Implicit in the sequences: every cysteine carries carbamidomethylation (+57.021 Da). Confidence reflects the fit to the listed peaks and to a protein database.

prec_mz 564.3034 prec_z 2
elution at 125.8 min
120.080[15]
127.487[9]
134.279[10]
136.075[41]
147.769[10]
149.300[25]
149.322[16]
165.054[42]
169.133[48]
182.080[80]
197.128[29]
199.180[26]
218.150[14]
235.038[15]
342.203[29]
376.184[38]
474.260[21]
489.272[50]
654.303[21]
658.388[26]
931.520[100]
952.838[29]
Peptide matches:
* IIDFLSGTVY - 80%
* another sequence or form - 20%
Observed mass: 1126.592 Da
Fragment ions:
120.08 → immonium F
136.08 → immonium Y
182.08 → y1
199.18 → a2
342.20 → b3
376.18 → internal IDF
489.27 → b4

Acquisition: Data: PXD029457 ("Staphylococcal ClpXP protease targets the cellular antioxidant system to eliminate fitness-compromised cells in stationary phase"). organism=Staphylococcus aureus. The enzyme used for digestion was trypsin. Run on Orbitrap Fusion Lumos.